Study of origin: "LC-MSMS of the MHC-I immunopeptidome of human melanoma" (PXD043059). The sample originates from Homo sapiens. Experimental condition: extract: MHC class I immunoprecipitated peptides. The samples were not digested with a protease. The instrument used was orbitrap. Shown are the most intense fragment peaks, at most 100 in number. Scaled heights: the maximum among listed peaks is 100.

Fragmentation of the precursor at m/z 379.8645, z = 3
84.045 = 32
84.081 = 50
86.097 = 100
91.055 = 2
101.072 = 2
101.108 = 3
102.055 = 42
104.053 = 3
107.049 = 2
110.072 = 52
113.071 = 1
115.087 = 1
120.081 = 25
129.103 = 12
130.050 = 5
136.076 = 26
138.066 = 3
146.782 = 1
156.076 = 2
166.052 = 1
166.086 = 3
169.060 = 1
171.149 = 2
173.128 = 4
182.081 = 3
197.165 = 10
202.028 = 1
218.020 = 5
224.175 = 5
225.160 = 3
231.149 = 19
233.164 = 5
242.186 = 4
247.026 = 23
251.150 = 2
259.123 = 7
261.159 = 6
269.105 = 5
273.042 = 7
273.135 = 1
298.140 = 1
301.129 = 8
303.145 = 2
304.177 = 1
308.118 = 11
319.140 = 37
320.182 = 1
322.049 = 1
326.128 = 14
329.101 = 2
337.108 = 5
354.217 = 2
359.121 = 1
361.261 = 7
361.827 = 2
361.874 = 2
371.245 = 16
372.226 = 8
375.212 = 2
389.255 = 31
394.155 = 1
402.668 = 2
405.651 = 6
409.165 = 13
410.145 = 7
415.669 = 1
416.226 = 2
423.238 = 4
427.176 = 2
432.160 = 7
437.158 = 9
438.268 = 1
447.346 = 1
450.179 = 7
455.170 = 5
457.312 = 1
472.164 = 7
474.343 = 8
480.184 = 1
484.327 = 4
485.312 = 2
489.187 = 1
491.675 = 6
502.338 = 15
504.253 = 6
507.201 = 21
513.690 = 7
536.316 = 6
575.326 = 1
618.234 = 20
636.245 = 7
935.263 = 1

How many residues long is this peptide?
9 residues in total.

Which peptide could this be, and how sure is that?
KLFLEGMHY, 99%

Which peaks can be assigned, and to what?
m/z 84.045: Imm-E-H2O
m/z 84.081: Imm-K-NH3
m/z 86.097: Imm-L/I
m/z 101.108: a1
m/z 102.055: Imm-E
m/z 104.053: Imm-M
m/z 110.072: Imm-H
m/z 120.081: Imm-F
m/z 136.076: Imm-Y
m/z 182.081: y1
m/z 224.175: b2-H2O
m/z 225.160: b2-NH3
m/z 233.164: internal-LF-CO
m/z 242.186: b2
m/z 261.159: internal-LF
m/z 269.105: internal-MH
m/z 301.129: y2-H2O
m/z 319.140: y2
m/z 326.128: internal-GMH
m/z 361.261: a3
m/z 371.245: b3-H2O
m/z 372.226: b3-NH3
m/z 389.255: b3
m/z 450.179: y3
m/z 455.170: internal-EGMH
m/z 474.343: a4
m/z 484.327: b4-H2O
m/z 485.312: b4-NH3
m/z 489.187: y4-H2O
m/z 502.338: b4
m/z 507.201: y4
m/z 618.234: y5-H2O
m/z 636.245: y5

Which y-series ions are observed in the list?
y1, y2, y3, y4 and y5.

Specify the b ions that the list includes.
b2, b3 and b4.

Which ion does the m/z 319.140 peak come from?
The peak at m/z 319.140 comes from y2, that is, the last 2 residues (HY), charge 1+.

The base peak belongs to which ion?
m/z 86.097 is labelled Imm-L/I, which refers to the immonium ion of leucine or isoleucine.